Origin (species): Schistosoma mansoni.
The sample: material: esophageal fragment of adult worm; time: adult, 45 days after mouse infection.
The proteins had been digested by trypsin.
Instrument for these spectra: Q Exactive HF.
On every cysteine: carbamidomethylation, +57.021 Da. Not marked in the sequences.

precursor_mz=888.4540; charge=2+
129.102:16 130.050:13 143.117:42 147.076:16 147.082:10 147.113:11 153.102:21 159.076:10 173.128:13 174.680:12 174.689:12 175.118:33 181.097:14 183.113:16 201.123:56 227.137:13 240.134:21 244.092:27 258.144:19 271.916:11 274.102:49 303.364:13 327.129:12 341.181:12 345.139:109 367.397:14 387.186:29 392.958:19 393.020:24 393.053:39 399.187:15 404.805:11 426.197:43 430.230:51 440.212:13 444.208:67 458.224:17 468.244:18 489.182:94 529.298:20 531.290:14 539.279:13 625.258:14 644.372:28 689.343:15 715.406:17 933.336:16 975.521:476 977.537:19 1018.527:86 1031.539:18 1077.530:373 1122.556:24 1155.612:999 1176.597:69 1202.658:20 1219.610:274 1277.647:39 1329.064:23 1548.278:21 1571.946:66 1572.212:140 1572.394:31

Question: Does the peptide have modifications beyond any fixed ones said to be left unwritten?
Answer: Yes. Modification list: oxidation on M8.

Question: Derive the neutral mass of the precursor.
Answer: With 1.00728 as the proton mass, (m/z − 1.00728) × 2 = 1774.893 Da.

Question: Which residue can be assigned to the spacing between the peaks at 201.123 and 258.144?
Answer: Spacing 57.021 -> glycine (G), residue mass 57.021.

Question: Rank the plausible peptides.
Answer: VTGADIPM(+15.99)PYALNLER - secure

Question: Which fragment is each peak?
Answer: 173.128 (a2) | 175.118 (y1) | 183.113 (b2-H2O) | 201.123 (b2) | 240.134 (b3-H2O) | 244.092 (int GAD) | 258.144 (b3) | 345.139 (int TGAD) | 426.197 (b5-H2O) | 444.208 (b5) | 531.290 (y4) | 539.279 (b6-H2O) | 644.372 (y5) | 715.406 (y6) | 975.521 (y8) | 1122.556 (y9) | 1155.612 (y10-CH4SO) | 1219.610 (y10)

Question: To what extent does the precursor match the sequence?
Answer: The mass error is +0.6 ppm, as the calculated m/z is 888.4535.

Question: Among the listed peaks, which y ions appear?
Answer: y1, y4, y5, y6, y8, y9 and y10.